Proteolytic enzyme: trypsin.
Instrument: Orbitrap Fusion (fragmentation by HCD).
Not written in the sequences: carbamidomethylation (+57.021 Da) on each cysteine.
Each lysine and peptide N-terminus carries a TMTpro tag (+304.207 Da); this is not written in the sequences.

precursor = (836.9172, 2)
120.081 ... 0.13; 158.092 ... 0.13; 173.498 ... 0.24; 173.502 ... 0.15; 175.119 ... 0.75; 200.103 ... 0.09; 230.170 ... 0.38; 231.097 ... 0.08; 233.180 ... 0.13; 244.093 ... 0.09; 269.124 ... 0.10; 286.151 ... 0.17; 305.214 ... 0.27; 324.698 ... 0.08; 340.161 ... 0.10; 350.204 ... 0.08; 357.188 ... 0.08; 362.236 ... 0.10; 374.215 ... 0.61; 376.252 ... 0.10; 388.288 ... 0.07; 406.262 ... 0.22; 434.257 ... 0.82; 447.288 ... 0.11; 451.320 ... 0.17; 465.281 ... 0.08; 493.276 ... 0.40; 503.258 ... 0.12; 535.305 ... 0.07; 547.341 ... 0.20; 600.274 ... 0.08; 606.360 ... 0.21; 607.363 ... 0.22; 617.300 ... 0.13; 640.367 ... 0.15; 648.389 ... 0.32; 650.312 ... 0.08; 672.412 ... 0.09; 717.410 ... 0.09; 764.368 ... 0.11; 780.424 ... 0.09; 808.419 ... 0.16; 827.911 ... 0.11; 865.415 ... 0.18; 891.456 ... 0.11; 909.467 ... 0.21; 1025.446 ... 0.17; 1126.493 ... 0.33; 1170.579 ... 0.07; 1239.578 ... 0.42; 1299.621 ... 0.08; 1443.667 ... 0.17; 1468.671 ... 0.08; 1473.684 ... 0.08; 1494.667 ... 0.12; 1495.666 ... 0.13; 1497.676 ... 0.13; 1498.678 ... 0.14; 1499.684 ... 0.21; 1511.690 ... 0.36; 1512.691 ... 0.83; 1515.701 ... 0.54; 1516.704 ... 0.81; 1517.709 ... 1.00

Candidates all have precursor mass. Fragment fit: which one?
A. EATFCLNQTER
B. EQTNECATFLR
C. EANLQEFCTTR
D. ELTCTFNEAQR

It is D, ELTCTFNEAQR. Match counts for b and y ions: 3 for A, 4 for B, 3 for C and 16 for D.

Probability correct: 99%
Ion assignments: 434.257: b1, 175.119: y1, 374.215: y3, 1239.578: y10, 1126.493: y9, 648.389: b3, 305.214: intact tag, 406.262: a1, 909.467: b5, 547.341: b2, 865.415: y7, 286.151: y2-NH3, 1025.446: y8, 808.419: b4, 617.300: y5, 120.081: imm. F, 158.092: y1-NH3, 503.258: y4, 764.368: y6, 891.456: b5-H2O, 827.911: precursor-H2O++, 200.103: AQ internal, 780.424: a4, 244.093: NE internal, 1299.621: b8, 357.188: y3-NH3, 600.274: y5-NH3, 1170.579: b7